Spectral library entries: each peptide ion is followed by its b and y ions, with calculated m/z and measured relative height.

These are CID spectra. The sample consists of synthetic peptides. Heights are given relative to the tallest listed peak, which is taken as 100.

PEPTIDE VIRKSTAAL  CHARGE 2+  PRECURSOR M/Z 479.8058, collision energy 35
203.139 18 y2
213.160 16 b2
249.182 1 b4^2
274.176 2 y3
292.698 1 b5^2
343.221 6 b6^2
369.261 31 b3
373.730 9 y7^2
375.224 3 y4
378.740 31 b7^2
414.259 100 b8^2
430.272 11 y8^2
462.256 19 y5
497.356 17 b4
584.388 12 b5
590.351 8 y6
685.436 16 b6
746.452 13 y7
756.473 42 b7
827.510 11 b8
859.536 1 y8

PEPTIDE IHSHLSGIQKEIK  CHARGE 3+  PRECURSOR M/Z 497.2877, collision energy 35
147.113 3 y1
195.123 1 y3^2
238.124 1 b4^2
251.150 23 b2
259.171 2 y4^2
260.197 27 y2
294.666 2 b5^2
323.200 1 y5^2
338.182 8 b3
366.693 3 b7^2
379.742 4 y6^2
389.239 7 y3
408.253 6 y7^2
423.235 4 b8^2
451.769 8 y8^2
475.241 34 b4
487.264 4 b9^2
508.311 5 y9^2
517.334 4 y4
551.312 6 b10^2
576.840 29 y10^2
588.325 5 b5
615.833 62 b11^2
620.356 100 y11^2
645.393 11 y5
672.375 18 b12^2
675.357 3 b6
688.886 15 y12^2
732.379 4 b7
758.477 2 y6
815.499 4 y7
845.463 3 b8
902.531 7 y8
973.521 2 b9
1015.615 2 y9
1101.616 1 b10
1230.659 1 b11

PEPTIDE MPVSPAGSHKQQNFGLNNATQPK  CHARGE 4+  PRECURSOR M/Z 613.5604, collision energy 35
229.101 3 b2
237.140 1 y4^2
244.166 8 y2
328.169 5 b3
331.504 1 b10^3
372.224 2 y3
374.190 1 b11^3
386.701 6 y7^2
415.201 4 b4
416.877 1 b12^3
432.705 3 b9^2
443.243 5 y8^2
454.891 4 b13^3
471.754 4 y9^2
473.272 22 y4
503.914 5 b14^3
522.921 4 b15^3
544.309 16 y5
545.288 9 y10^2
560.616 25 b16^3
560.782 25 b11^2
575.632 4 y15^3
583.291 2 b6
598.630 10 b17^3
602.309 11 y11^2
640.312 1 b7
647.329 1 y18^3
658.352 17 y6
660.323 20 b19^3
666.339 1 y12^2
694.006 4 b20^3
727.344 2 b8
736.692 10 b21^3
741.714 27 y21^3
755.367 9 b14^2
769.043 46 b22^3
772.395 21 y7
774.065 100 y22^3
783.878 9 b15^2
794.416 3 y14^2
840.420 19 b16^2
862.945 1 y15^2
864.403 4 b9
885.479 3 y8
897.441 5 b17^2
906.461 1 y16^2
934.972 1 y17^2
942.500 9 y9
970.490 1 y18^2
989.981 1 b19^2
992.498 1 b10
1019.017 1 y19^2
1040.505 1 b20^2
1062.533 2 y20^2
1089.569 1 y10
1104.534 1 b21^2
1153.061 1 b22^2
1203.612 1 y11

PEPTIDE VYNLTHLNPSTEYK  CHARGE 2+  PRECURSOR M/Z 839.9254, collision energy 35
263.139 4 b2
310.176 19 y2
377.182 12 b3
421.232 8 b7^2
439.219 2 y3
476.243 1 y8^2
478.253 1 b8^2
490.266 6 b4
526.780 1 b9^2
540.266 8 y4
544.772 4 y9^2
570.296 1 b10^2
591.314 6 b5
595.296 7 y10^2
620.820 1 b11^2
627.298 8 y5
651.838 5 y11^2
685.341 1 b12^2
708.859 41 y12^2
724.351 100 y6
728.373 22 b6
766.873 3 b13^2
790.391 19 y13^2
841.457 2 b7
951.478 59 y8
955.500 70 b8
1052.552 3 b9
1088.537 91 y9
1139.584 4 b10
1189.585 72 y10
1240.632 6 b11
1302.669 10 y11
1369.675 38 b12
1416.712 11 y12
1532.738 13 b13
1579.775 1 y13

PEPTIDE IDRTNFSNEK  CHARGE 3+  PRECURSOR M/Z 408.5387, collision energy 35
147.113 1 y1
193.113 1 b3^2
195.603 1 y3^2
229.118 2 b2
239.119 1 y4^2
243.637 1 b4^2
276.155 1 y2
300.659 3 b5^2
312.653 4 y5^2
369.674 1 y6^2
374.193 4 b6^2
417.709 1 b7^2
420.198 1 y7^2
474.730 1 b8^2
477.230 19 y4
486.267 1 b4
498.249 10 y8^2
539.252 2 b9^2
555.762 100 y9^2
600.310 4 b5
624.299 5 y5
738.342 1 y6
747.378 1 b6
834.410 1 b7
839.389 1 y7
948.453 1 b8
995.490 1 y8

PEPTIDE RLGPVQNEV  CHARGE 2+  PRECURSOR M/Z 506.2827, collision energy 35
247.129 2 y2
262.171 1 b5^2
270.192 4 b2
326.200 1 b6^2
327.214 4 b3
361.172 6 y3
383.222 4 b7^2
424.267 1 b4
447.743 100 b8^2
489.230 14 y4
523.335 15 b5
588.299 1 y5
651.394 20 b6
685.352 3 y6
742.373 3 y7
765.437 6 b7
855.457 1 y8
894.479 7 b8

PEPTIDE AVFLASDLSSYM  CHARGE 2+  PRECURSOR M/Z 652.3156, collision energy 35
313.122 26 y2
318.181 11 b3
400.154 13 y3
431.265 19 b4
487.186 49 y4
502.302 67 b5
589.334 45 b6
600.270 16 y5
704.361 16 b7
715.297 53 y6
802.329 100 y7
817.445 63 b8
873.366 30 y8
904.477 31 b9
986.450 19 y9
991.509 25 b10
1133.518 5 y10
1154.573 36 b11

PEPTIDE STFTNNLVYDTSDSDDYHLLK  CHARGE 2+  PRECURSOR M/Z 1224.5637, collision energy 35
373.281 1 y3
437.203 1 b4
510.340 3 y4
551.246 2 b5
665.289 4 b6
673.403 9 y5
778.373 5 b7
786.347 3 y13^2
788.430 11 y6
835.881 2 y14^2
877.441 11 b8
903.457 1 y7
990.489 13 y8
1006.466 8 y17^2
1040.505 4 b9
1056.990 3 y18^2
1094.969 3 b19^2
1105.516 14 y9
1130.524 3 y19^2
1151.511 7 b20^2
1155.532 8 b10
1181.048 7 y20^2
1192.548 25 y10
1256.579 1 b11
1293.596 24 y11
1343.611 4 b12
1408.623 45 y12
1458.638 4 b13
1571.686 100 y13
1660.697 2 b15
1670.754 42 y14
1783.839 4 y15
1938.788 3 b17

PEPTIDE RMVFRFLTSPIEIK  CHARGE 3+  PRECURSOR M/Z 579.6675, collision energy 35
195.123 1 y3^2
260.197 7 y2
288.149 1 b2
300.192 1 y5^2
345.697 1 b5^2
387.217 1 b3
389.239 1 y3
394.232 1 y7^2
419.231 1 b6^2
450.774 1 y8^2
475.773 1 b7^2
502.324 1 y4
524.308 1 y9^2
526.297 1 b8^2
534.286 1 b4
569.813 3 b9^2
599.376 1 y5
602.358 1 y10^2
618.340 1 b10^2
674.882 6 b11^2
675.893 8 y11^2
686.408 1 y6
690.387 1 b5
725.427 9 y12^2
739.403 100 b12^2
787.456 1 y7
790.947 1 y13^2
795.945 16 b13^2
837.455 1 b6
900.540 1 y8
950.539 1 b7
1047.609 1 y9
1051.587 1 b8
1138.619 1 b9
1203.710 1 y10
1235.672 1 b10
1477.798 1 b12

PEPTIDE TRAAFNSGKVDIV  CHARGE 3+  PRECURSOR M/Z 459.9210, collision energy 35
165.100 1 b3^2
231.170 1 y2
258.156 1 b2
274.153 1 b5^2
287.184 1 y5^2
329.193 1 b3
331.174 3 b6^2
346.197 1 y3
359.211 2 y7^2
374.690 6 b7^2
400.230 2 b4
403.201 1 b8^2
416.232 2 y8^2
445.266 1 y4
467.249 1 b9^2
489.766 1 y9^2
516.783 1 b10^2
525.285 1 y10^2
547.299 4 b5
560.803 1 y11^2
573.361 1 y5
574.296 7 b11^2
630.838 100 b12^2
638.854 1 y12^2
661.342 2 b6
717.414 4 y7
748.374 1 b7
805.395 1 b8
831.457 1 y8
933.490 1 b9

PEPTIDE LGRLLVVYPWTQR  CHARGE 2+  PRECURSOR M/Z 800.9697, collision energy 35
303.178 2 y2
327.214 6 b3
376.263 2 b7^2
404.225 2 y3
440.298 3 b4
475.248 2 y7^2
506.321 3 b9^2
553.382 6 b5
581.324 21 y9^2
590.305 4 y4
599.361 100 b10^2
652.450 10 b6
687.357 21 y5
715.917 10 y11^2
744.428 10 y12^2
751.519 16 b7
850.421 17 y6
914.582 21 b8
949.489 18 y7
1011.635 1 b9
1048.557 13 y8
1161.641 8 y9
1197.714 4 b10
1274.726 13 y10
1298.762 3 b11
1426.821 9 b12

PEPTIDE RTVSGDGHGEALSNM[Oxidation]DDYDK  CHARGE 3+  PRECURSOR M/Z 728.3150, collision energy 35
213.105 1 y3^2
251.143 1 b5^2
258.156 2 b2
262.140 4 y2
270.619 1 y4^2
328.132 1 y5^2
357.224 2 b3
401.650 1 y6^2
405.696 22 b8^2
425.203 17 y3
434.207 24 b9^2
444.257 2 b4
458.671 1 y7^2
498.728 65 b10^2
501.278 2 b5
502.187 1 y8^2
534.247 100 b11^2
540.230 13 y4
558.729 1 y9^2
590.789 25 b12^2
594.248 1 y10^2
616.305 52 b6
634.305 11 b13^2
655.257 10 y5
673.326 21 b7
687.280 4 y12^2
691.326 10 b14^2
755.809 4 y13^2
764.844 6 b15^2
784.320 31 y14^2
802.292 6 y6
810.385 15 b8
822.358 14 b16^2
841.834 1 y15^2
867.407 2 b9
879.871 28 b17^2
916.335 18 y7
961.403 10 b18^2
963.395 1 y18^2
996.449 4 b10
1003.367 47 y8
1018.916 24 b19^2
1067.486 4 b11
1116.451 19 y9
1180.571 4 b12
1187.489 16 y10
1267.603 1 b13
1316.531 4 y11
1373.553 14 y12
1381.646 1 b14
1510.611 1 y13
1567.633 1 y14
1682.660 1 y15

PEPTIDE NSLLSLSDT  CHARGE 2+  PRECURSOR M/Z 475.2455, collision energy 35
202.082 45 b2
235.092 6 y2
315.166 100 b3
322.124 16 y3
428.250 96 b4
435.209 22 y4
515.282 24 b5
522.241 53 y5
628.366 34 b6
635.325 46 y6
715.398 8 b7
748.409 48 y7
830.425 10 b8
835.441 9 y8